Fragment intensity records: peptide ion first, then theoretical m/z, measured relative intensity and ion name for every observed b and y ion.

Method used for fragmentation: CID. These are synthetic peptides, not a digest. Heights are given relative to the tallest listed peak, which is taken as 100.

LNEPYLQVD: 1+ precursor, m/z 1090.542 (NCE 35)
361.17	1	y3+
474.26	3	y4+
617.29	9	b5+
730.38	36	b6+
734.37	63	y6+
858.44	52	b7+
863.41	14	y7+
957.50	100	b8+
977.46	2	y8+

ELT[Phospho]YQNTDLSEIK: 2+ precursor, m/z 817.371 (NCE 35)
243.13	2	b2+
260.20	14	y2+
389.24	15	y3+
424.15	11	b3+
460.24	3	y8++
476.27	56	y4+
524.27	6	y9++
587.21	10	b4+
589.36	29	y5+
605.80	9	y10++
696.31	10	y11++
704.38	55	y6+
715.27	11	b5+
805.43	38	y7+
919.47	100	y8+
930.36	4	b7+
1045.39	6	b8+
1047.53	90	y9+
1158.47	2	b9+
1210.59	19	y10+
1245.50	1	b10+
1374.55	4	b11+
1391.61	12	y11+
1487.63	4	b12+

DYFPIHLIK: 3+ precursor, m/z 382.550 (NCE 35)
147.11	2	y1+
260.20	1	y2+
279.10	10	b2+
312.22	2	y5++
360.74	31	y6++
373.28	19	y3+
426.17	2	b3+
434.28	100	y7++
443.73	2	b7++
500.27	1	b8++
510.34	2	y4+
515.81	8	y8++
623.42	1	y5+
720.48	1	y6+

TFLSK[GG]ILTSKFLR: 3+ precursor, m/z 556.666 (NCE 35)
249.12	8	b2+
362.21	1	b3+
376.23	4	y6++
432.77	2	y7++
435.27	2	y3+
489.31	2	y8++
610.38	3	y9++
650.40	1	y5+
653.90	33	y10++
710.44	100	y11++
751.45	1	y6+
783.97	2	y12++
917.55	1	b7+

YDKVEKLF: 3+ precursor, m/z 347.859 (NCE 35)
166.09	3	y1+
279.17	2	y2+
318.16	1	b5++
382.20	10	b6++
407.27	3	y3+
438.74	2	b7++
439.75	100	y7++
536.31	4	y4+
635.30	2	b5+

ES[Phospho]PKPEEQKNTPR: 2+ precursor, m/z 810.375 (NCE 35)
272.17	10	y2+
373.22	4	y3+
487.26	5	y4+
522.20	3	b4+
549.78	8	y9++
567.25	1	b9++
615.36	3	y5+
662.35	100	y11++
743.42	23	y6+
745.85	21	y12++
748.29	2	b6+
872.46	5	y7+
877.33	1	b7+
1098.55	32	y9+
1133.49	1	b9+

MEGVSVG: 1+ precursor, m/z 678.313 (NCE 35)
261.09	11	b2+
262.14	1	y3+
318.11	21	b3+
361.21	2	y4+
417.18	48	b4+
418.23	7	y5+
504.21	26	b5+
547.27	1	y6+
603.28	100	b6+

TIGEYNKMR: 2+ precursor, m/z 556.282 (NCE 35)
175.12	3	y1+
215.14	10	b2+
272.16	3	b3+
306.16	4	y2+
356.18	6	y5++
401.20	4	b4+
420.71	3	y6++
434.25	6	y3+
449.22	100	y7++
469.23	3	b8++
505.76	18	y8++
548.30	82	y4+
678.31	1	b6+
711.36	24	y5+
806.40	1	b7+
840.40	4	y6+
897.42	88	y7+
937.44	4	b8+

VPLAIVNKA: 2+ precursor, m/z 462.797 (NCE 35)
197.13	7	b2+
218.15	1	y2+
310.21	6	b3+
332.19	4	y3+
364.74	3	y7++
381.25	9	b4+
413.26	100	y8++
418.27	8	b8++
431.26	13	y4+
494.33	14	b5+
544.35	16	y5+
593.40	6	b6+
615.38	20	y6+
707.45	5	b7+
728.47	22	y7+
825.52	7	y8+

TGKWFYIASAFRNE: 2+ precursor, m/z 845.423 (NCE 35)
287.17	8	b3+
418.20	12	y3+
473.25	35	b4+
563.29	1	b10++
565.27	30	y4+
609.30	1	y10++
620.32	34	b5+
636.31	30	y5+
702.34	1	y11++
714.87	21	b12++
723.34	79	y6+
766.39	45	y12++
771.90	38	b13++
783.38	40	b6+
794.38	100	y7+
896.47	47	b7+
907.46	65	y8+
967.50	39	b8+
1054.54	19	b9+
1070.53	89	y9+
1125.57	15	b10+
1217.59	81	y10+
1272.64	10	b11+
1403.67	50	y11+
1428.74	5	b12+